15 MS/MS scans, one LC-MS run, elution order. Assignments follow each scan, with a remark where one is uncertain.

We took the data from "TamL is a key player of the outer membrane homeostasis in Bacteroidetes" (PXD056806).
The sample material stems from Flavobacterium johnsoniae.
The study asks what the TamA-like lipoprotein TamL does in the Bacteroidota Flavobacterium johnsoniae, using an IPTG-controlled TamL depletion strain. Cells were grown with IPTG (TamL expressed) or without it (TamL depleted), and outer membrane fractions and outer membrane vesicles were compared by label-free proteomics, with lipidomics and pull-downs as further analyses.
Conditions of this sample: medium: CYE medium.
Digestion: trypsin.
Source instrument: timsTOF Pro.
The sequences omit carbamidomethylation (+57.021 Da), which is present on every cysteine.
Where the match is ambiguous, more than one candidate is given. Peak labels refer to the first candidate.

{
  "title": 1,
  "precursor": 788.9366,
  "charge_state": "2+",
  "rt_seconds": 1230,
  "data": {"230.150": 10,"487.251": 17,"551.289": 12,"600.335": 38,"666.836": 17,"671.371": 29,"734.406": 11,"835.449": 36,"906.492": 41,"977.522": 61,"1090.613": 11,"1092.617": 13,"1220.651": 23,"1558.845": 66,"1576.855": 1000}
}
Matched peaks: 734.41 y_7, 835.45 y_8 +T, 906.49 y_9 +A, 977.52 y_10 +A, 1090.61 y_11 +I, 230.15 b_2 +KT, 487.25 b_4 +QE, 600.34 b_5 +I, 671.37 b_6 +A, 1576.86 p
Leading candidate: KTQEIAATSSTVNVK
Match probability: 0.90
Alternative assignments: none

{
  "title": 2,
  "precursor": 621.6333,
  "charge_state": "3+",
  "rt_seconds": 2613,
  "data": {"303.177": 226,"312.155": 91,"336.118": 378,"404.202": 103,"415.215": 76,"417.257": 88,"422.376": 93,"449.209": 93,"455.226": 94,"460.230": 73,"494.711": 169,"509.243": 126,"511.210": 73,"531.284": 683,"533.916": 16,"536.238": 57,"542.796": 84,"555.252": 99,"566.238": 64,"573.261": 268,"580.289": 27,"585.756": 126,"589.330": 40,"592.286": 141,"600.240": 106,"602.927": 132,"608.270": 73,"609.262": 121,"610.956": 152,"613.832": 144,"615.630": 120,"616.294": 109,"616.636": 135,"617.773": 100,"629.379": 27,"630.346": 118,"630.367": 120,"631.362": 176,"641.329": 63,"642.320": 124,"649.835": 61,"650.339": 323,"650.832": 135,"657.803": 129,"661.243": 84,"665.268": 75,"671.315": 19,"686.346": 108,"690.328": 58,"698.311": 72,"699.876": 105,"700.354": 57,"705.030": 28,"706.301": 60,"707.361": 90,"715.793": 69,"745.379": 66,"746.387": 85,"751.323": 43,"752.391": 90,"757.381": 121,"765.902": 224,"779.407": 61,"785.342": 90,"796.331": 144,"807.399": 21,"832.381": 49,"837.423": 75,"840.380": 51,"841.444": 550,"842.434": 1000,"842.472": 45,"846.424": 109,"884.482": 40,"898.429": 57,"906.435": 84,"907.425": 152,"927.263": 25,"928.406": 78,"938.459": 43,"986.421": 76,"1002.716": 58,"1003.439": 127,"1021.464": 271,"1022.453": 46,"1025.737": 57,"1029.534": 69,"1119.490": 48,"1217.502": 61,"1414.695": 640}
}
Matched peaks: 303.18 y_3 +GAR, 531.28 y_5 +N[Deamidated]L, 630.37 y_6 +V, 745.38 y_7 +D, 842.43 y_8 +P, 542.80 y_10++ +KN, 650.34 y_12++ +TN, 1414.70 y_13 +D, 336.12 b_3 +GDY, 449.21 b_4 +L, 665.27 b_6 +DT, 907.43 b_8 +NK, 1021.46 b_9 +N, 938.46 y_9-H2O, 641.33 y_12-H2O++, 837.42 y_15-NH3++, 1003.44 b_9-H2O, 608.27 b_11-H2O++, 657.80 b_12-H2O++, 615.63 p-H2O+++, 312.16 internal-PDV, 455.23 internal-KNPD
Leading candidate: GDYLDTNKNPDVN[Deamidated]LGAR
Match probability: 0.95
Alternative assignments: none

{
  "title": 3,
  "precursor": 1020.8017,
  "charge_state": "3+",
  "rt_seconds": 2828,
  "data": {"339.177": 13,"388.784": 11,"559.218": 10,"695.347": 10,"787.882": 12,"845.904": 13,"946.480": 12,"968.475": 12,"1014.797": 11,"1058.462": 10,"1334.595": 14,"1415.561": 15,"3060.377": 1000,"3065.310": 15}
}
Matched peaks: 695.35 y_13++, 787.88 y_15++ +GQ, 968.48 y_18++ +FVN[Deamidated], 1334.60 y_24++, 1058.46 b_18++, 1014.80 p-H2O+++, 3060.38 p
Leading candidate: TQYSEEYHSFVN[Deamidated]GQNTTQGGTHLAAYR
Match probability: 0.50
Alternative assignments: none

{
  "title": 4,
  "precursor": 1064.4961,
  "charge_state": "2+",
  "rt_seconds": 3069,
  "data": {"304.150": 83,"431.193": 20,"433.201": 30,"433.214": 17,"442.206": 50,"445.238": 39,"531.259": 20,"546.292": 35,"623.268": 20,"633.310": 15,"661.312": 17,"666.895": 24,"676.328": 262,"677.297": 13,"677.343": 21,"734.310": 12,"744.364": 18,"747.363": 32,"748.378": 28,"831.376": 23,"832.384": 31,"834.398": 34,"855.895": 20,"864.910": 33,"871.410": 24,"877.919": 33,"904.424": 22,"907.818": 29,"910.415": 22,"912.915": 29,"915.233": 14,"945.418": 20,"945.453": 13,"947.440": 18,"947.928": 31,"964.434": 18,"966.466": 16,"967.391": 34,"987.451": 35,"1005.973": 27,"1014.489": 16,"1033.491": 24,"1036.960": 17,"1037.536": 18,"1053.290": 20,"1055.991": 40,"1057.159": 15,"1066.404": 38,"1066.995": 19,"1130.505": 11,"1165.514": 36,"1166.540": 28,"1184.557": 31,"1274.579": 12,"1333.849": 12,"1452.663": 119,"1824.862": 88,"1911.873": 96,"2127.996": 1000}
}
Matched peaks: 304.15 y_3 +SPT, 676.33 y_6 +PQF, 747.36 y_7 +A, 445.24 b_4, 546.29 b_5 +T, 661.31 b_6 +D, 832.38 b_8 +GN, 945.45 b_9 +L, 1452.66 b_14, 1824.86 b_17 +PQF, 912.92 b_17++, 1911.87 b_18 +S, 433.21 y_4-H2O, 831.38 y_8-NH3, 945.42 y_9-H2O, 1165.51 y_11-H2O, 904.42 b_17-NH3++, 947.44 b_18-H2O++, 947.93 b_18-NH3++, 1055.99 p-NH3++
Leading candidate: TTNKTDGNLGYDTAPQFSPT
Match probability: 0.90
Alternative assignments: none

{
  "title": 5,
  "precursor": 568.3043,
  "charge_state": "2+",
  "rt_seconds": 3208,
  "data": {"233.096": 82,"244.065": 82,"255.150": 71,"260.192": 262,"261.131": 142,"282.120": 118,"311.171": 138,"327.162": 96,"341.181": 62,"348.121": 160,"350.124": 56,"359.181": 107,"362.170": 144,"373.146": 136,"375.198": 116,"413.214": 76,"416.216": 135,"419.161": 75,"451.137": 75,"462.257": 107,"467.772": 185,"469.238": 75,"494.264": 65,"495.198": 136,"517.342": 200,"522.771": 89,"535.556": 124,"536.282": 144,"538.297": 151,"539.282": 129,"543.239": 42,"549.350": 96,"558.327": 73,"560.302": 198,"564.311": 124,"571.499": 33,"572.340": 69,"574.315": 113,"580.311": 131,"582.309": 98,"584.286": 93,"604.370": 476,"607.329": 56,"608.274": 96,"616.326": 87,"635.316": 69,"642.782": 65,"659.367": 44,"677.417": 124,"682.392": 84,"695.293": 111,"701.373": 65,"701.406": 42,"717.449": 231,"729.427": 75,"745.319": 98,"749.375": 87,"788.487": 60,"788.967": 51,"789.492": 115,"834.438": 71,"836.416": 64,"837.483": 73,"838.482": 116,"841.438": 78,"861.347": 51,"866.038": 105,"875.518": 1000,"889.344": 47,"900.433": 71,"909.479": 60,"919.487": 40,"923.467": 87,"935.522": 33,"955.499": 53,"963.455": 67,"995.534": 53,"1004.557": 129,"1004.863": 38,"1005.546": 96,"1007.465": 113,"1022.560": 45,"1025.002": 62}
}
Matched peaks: 260.19 y_2 +LK, 517.34 y_5 +GSI, 604.37 y_6 +S, 717.45 y_7 +L, 788.49 y_8 +A, 875.52 y_9 +S, 1004.56 y_10 +E, 348.12 b_3 +MES, 419.16 b_4 +A, 494.26 y_10-NH3++, 745.32 b_8-H2O, 233.10 a_2
Leading candidate: MESALSGSILK
Match probability: 0.99
Alternative assignments: none

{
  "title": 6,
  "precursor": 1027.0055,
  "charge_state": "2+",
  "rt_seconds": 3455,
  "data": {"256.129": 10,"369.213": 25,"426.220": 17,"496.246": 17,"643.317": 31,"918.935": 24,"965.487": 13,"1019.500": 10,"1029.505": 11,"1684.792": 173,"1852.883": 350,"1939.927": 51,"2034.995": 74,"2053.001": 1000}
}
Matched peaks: 496.25 y_4, 643.32 y_5 +F, 1684.79 y_15, 1852.88 y_17 +PA, 1939.93 y_18 +S, 369.21 b_4, 965.49 b_10-H2O, 2053.00 p, 256.13 internal-SPA
Leading candidate: LSPAPSTDLTNANQFAYSR
Match probability: 0.90
Alternative assignments: none

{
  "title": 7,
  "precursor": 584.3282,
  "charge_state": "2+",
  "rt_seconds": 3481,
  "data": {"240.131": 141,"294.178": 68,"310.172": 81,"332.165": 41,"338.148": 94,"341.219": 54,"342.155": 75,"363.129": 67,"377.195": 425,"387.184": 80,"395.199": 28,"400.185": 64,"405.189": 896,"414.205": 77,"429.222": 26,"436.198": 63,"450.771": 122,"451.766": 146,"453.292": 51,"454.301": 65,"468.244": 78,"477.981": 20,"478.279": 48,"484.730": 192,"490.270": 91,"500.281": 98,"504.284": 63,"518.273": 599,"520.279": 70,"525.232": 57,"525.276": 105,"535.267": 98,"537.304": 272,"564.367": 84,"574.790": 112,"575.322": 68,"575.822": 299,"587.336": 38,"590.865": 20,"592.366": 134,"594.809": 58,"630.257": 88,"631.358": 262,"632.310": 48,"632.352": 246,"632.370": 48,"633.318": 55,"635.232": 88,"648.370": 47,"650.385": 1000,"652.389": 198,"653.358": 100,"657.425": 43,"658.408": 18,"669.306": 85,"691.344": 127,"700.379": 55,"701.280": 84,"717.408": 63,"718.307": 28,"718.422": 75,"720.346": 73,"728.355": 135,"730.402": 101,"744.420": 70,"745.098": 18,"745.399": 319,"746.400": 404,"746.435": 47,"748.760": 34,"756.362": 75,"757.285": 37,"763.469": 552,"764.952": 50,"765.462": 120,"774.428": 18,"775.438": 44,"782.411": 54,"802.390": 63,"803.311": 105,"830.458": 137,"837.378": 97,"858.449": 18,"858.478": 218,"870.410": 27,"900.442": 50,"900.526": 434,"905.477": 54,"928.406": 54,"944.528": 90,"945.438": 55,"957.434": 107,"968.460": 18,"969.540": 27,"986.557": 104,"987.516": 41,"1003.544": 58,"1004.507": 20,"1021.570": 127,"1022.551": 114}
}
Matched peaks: 310.17 y_2 +YK, 537.30 y_4 +NL, 650.39 y_5 +I, 763.47 y_6 +I, 900.53 y_7 +H, 450.77 y_7++, 405.19 b_4, 518.27 b_5 +I, 631.36 b_6 +I, 745.40 b_7 +N, 858.48 b_8 +L, 520.28 y_4-NH3, 746.44 y_6-NH3, 387.18 b_4-H2O, 1003.54 b_9-H2O, 1004.51 b_9-NH3, 240.13 a_3, 377.20 a_4, 717.41 a_7, 575.32 p-H2O++, 575.82 p-NH3++, 341.22 internal-IIN, 454.30 internal-IINL, 478.28 internal-HIIN, 504.28 internal-INLY
Leading candidate: N[Ammonia-loss]GIHIINLYK
Match probability: 0.70
Alternative assignments: none

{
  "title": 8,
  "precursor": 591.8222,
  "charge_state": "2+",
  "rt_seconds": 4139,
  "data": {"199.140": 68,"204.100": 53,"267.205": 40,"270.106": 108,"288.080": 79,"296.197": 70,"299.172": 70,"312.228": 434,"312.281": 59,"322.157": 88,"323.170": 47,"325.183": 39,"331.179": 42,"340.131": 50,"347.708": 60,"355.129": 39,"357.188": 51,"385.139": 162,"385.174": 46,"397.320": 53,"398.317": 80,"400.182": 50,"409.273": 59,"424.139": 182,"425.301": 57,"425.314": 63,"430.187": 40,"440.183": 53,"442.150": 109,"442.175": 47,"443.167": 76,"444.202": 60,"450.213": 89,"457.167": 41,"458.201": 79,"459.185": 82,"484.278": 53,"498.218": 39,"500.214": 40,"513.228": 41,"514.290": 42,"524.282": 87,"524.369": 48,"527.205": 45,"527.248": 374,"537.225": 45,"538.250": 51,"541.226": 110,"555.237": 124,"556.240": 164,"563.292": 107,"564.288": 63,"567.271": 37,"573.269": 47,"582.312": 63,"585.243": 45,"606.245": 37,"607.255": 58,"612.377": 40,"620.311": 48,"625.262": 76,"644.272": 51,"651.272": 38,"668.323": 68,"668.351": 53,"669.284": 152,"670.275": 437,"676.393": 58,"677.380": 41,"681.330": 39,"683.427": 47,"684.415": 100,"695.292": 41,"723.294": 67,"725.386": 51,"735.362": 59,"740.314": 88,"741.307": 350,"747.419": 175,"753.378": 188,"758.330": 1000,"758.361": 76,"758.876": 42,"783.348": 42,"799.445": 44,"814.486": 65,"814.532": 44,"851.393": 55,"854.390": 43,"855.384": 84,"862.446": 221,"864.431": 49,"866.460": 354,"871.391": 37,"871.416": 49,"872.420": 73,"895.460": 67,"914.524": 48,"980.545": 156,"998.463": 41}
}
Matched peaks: 204.10 y_2 +NA, 758.33 y_8, 871.42 y_9 +I, 312.23 b_3 +VVI, 425.31 b_4 +I, 866.46 b_9, 299.17 y_3-H2O, 740.31 y_8-H2O, 741.31 y_8-NH3, 854.39 y_9-NH3, 676.39 b_7-H2O, 397.32 a_4, 270.11 internal-PGD, 288.08 internal-GDD, 400.18 internal-DGLN
Leading candidate: VVIIPGDDGLNA
Match probability: 0.60
Alternative assignments: none

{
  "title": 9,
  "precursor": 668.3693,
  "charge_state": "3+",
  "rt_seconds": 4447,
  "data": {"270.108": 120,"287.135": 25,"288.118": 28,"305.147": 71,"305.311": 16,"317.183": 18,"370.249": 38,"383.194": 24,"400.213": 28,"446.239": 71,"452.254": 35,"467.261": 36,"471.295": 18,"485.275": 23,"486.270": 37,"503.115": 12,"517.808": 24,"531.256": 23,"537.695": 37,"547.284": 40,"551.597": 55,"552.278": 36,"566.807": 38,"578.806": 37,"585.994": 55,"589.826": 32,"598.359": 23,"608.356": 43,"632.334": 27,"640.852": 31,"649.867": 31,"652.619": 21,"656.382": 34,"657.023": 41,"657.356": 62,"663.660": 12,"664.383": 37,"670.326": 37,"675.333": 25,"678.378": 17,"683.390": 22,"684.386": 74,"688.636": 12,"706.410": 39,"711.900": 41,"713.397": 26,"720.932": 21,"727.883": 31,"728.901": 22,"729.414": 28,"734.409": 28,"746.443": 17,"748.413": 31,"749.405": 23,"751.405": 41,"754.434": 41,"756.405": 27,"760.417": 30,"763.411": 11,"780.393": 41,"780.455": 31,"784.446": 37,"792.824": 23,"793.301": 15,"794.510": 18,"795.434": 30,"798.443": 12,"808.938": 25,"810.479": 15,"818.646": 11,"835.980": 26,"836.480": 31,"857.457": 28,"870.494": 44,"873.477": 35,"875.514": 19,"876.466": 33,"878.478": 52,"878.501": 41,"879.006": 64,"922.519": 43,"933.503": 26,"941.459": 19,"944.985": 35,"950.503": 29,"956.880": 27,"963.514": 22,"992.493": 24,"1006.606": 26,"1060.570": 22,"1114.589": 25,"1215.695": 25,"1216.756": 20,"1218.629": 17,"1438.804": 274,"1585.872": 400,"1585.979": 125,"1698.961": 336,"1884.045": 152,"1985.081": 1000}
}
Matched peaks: 305.15 y_3 +GQT, 678.38 y_6 +IFL, 370.25 b_4, 485.28 b_5 +D, 517.81 b_10++, 589.83 b_12++ +GS, 1438.80 b_14 +FI, 1585.87 b_15 +F, 1698.96 b_16 +L, 878.50 b_17++ +G, 1884.05 b_18 +Q, 287.14 y_3-H2O, 288.12 y_3-NH3, 400.21 y_4-H2O, 547.28 y_5-H2O, 751.41 y_14-NH3++, 467.26 b_5-H2O, 452.25 b_9-H2O++, 784.45 b_15-H2O++, 933.50 b_18-H2O++, 446.24 internal-FLGQ, 879.01 b_17++ isotope
Leading candidate: AGLKDPNKPIGSFIFLGQT
Match probability: 0.99
Alternative assignments: none

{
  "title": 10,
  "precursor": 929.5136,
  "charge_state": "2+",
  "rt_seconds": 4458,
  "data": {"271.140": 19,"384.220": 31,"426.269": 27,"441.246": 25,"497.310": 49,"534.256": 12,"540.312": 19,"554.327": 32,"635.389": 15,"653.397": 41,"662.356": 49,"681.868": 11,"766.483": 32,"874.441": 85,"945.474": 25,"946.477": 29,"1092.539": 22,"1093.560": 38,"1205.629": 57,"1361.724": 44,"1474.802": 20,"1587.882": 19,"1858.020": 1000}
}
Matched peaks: 534.26 y_5, 662.36 y_6 +K, 874.44 y_8 +PD, 945.47 y_9 +A, 1092.54 y_10 +F, 1205.63 y_11 +L, 1361.72 y_13 +GV, 1474.80 y_14 +L, 1587.88 y_15 +L, 271.14 b_4, 384.22 b_5 +L, 497.31 b_6 +L, 554.33 b_7 +G, 653.40 b_8 +V, 766.48 b_9 +L, 635.39 b_8-H2O, 1858.02 p, 946.48 y_9 isotope
Leading candidate: AAGALLGVLFAPDKGSNTR
Match probability: 0.99
Alternative assignments: none

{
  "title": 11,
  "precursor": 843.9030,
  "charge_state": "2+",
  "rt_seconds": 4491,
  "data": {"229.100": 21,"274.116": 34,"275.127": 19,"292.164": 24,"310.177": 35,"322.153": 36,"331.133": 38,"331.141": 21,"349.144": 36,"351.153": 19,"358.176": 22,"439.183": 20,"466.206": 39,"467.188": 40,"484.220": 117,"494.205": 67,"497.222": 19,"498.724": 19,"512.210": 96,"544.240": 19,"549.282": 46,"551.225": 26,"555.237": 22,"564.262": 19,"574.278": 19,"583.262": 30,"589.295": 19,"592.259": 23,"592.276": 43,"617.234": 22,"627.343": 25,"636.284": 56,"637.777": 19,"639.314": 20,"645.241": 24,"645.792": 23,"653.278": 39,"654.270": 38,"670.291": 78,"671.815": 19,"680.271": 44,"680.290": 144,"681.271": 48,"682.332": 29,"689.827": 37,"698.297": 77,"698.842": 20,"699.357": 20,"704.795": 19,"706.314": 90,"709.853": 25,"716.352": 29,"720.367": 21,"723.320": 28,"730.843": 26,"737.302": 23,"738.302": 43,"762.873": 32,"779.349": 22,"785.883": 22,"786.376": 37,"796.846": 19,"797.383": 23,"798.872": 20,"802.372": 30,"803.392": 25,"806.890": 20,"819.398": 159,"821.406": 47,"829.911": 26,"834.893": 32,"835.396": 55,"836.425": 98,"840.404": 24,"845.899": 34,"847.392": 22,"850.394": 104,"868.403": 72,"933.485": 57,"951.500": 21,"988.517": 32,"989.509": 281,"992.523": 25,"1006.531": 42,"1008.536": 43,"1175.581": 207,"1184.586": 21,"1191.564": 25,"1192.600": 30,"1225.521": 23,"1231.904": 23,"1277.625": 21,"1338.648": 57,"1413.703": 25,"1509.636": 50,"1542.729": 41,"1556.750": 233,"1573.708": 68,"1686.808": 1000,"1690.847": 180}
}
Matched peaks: -
Leading candidate: none found

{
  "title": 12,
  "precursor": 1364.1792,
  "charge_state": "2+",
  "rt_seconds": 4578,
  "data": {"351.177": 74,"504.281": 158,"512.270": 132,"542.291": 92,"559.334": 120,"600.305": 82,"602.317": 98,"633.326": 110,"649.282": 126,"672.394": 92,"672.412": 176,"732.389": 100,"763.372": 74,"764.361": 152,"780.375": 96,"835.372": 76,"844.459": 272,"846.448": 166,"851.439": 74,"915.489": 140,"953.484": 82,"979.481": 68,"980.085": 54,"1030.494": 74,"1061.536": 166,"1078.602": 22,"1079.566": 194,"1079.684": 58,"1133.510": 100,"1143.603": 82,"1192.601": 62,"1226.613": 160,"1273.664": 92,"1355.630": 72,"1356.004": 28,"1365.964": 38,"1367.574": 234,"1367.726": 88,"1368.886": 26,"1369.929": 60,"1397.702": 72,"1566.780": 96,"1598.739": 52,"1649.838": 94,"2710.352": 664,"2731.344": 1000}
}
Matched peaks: 672.41 y_6, 844.46 y_8 +N[Deamidated]G, 915.49 y_9 +A, 1143.60 y_11 +DI, 1649.84 y_15, 504.28 b_4, 633.33 b_5 +E, 851.44 b_7 +FA, 979.48 b_8 +Q, 1192.60 b_10 +VN, 542.29 y_5-NH3, 763.37 b_6-NH3, 1061.54 b_9-NH3, 1566.78 b_13-H2O
Leading candidate: LYNLEFAQVNYTQDIAN[Deamidated]GINLNAK
Match probability: 0.75
Alternative assignments: none

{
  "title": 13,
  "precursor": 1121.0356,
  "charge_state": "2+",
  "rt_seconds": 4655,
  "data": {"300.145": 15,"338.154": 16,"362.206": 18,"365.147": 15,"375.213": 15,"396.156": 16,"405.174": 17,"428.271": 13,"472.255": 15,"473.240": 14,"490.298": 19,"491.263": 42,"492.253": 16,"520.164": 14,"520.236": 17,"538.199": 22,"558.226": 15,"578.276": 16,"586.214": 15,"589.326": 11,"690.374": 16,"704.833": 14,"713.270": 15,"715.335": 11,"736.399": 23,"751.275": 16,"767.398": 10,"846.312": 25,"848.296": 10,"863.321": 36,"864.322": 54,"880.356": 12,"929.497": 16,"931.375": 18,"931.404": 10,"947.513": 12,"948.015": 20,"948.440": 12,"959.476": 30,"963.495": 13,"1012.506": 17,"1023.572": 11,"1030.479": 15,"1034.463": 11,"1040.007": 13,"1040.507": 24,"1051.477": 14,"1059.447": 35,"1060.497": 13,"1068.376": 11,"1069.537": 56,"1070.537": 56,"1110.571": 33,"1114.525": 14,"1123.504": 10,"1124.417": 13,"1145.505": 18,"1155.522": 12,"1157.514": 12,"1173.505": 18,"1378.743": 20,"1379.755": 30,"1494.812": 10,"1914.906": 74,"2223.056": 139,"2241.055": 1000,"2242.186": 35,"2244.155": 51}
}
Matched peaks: 362.21 y_3 +NTK, 589.33 y_5 +VQ, 736.40 y_6 +F, 1012.51 y_8 +EF, 1069.54 y_9 +G, 1378.74 y_12 +PVI, 1914.91 y_17, 586.21 b_5, 863.32 b_7 +YN, 1059.45 b_9 +PV, 472.26 y_4-H2O, 473.24 y_4-NH3, 1030.48 y_18-H2O++, 1155.52 b_10-NH3, 2241.06 p, 1070.54 y_9 isotope, 1379.76 y_12 isotope
Leading candidate: YYGN[Deamidated]SYNPVIGEFFVQNTK
Match probability: 0.85
Alternative assignments: none

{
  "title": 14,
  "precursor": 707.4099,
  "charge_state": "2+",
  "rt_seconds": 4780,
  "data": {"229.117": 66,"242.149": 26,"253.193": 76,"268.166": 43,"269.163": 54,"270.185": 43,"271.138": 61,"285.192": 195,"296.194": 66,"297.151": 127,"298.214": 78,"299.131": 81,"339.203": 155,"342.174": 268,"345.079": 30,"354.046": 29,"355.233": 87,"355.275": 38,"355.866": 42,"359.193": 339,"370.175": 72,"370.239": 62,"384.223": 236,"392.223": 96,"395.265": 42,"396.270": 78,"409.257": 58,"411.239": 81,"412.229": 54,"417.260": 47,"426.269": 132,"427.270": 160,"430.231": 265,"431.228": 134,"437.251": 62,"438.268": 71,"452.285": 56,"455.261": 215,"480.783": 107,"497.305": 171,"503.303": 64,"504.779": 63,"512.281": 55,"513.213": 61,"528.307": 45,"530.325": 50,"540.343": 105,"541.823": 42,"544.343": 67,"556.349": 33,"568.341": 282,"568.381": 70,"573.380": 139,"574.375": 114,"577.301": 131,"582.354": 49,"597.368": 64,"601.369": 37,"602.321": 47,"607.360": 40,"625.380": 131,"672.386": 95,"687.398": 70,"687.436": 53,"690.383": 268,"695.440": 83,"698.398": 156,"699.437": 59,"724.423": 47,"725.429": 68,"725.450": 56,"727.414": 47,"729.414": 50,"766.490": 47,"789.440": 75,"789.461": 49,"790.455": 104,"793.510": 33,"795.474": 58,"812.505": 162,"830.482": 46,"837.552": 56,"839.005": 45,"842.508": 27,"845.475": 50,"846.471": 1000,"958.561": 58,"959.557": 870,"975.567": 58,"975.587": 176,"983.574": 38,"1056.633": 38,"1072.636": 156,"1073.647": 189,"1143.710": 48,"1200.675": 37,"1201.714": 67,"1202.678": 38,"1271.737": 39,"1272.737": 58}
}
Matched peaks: 359.19 y_3 +PDK, 430.23 y_4 +A, 577.30 y_5 +F, 690.38 y_6 +L, 789.44 y_7 +V, 846.47 y_8 +G, 959.56 y_9 +L, 1072.64 y_10 +L, 1200.68 y_12 +GA, 1271.74 y_13 +A, 271.14 b_4, 342.17 b_5 +A, 455.26 b_6 +L, 568.34 b_7 +L, 724.42 b_9 +GV, 528.31 y_10-NH3++, 437.25 b_6-H2O, 607.36 b_8-H2O, 698.40 p-H2O++, 242.15 internal-GAL, 298.21 internal-ALL, 355.23 internal-GALL, 1073.65 y_10 isotope, 1272.74 y_13 isotope
Leading candidate: AAAGALLGVLFAPDK
Match probability: 0.99
Alternative assignments: none

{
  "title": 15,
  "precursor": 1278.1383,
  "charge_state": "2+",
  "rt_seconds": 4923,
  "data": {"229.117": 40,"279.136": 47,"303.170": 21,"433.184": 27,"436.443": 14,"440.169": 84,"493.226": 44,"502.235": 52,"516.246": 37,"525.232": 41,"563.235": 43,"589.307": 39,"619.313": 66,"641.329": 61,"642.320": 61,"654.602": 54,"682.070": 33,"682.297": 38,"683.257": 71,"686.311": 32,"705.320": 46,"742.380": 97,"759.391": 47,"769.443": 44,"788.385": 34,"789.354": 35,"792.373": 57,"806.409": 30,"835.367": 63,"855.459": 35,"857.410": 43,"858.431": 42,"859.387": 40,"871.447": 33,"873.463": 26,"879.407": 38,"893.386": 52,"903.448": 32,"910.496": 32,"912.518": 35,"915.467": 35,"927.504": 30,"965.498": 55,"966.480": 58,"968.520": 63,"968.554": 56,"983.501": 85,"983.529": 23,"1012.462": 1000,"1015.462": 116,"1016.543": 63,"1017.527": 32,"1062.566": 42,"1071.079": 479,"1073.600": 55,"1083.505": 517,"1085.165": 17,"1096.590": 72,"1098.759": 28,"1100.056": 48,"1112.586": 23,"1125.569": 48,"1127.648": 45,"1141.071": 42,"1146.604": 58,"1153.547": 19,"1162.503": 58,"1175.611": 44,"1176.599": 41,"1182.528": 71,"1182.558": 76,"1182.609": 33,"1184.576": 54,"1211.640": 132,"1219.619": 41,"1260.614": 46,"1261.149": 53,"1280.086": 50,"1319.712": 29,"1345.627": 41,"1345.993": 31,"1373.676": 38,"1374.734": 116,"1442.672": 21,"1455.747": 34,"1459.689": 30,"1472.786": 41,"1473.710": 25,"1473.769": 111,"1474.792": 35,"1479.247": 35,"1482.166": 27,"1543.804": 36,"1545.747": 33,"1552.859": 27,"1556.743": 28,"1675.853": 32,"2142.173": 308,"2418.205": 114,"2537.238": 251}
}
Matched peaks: 493.23 y_5, 1012.46 y_10, 1083.51 y_11 +A, 1182.56 y_12 +V, 1345.63 y_13 +Y, 1459.69 y_14 +N, 641.33 b_7, 742.38 b_8 +T, 983.53 b_10 +QI, 1096.59 b_11 +L, 1472.79 b_14 +NYV, 1543.80 b_15 +A, 563.24 y_6-NH3, 1442.67 y_14-NH3, 525.23 b_6-NH3, 965.50 b_10-H2O, 966.48 b_10-NH3, 1455.75 b_14-NH3, 2418.21 b_24-H2O
Leading candidate: GAPQTSVTQILNYVAPSFTSNATST
Match probability: 0.90
Alternative assignments: none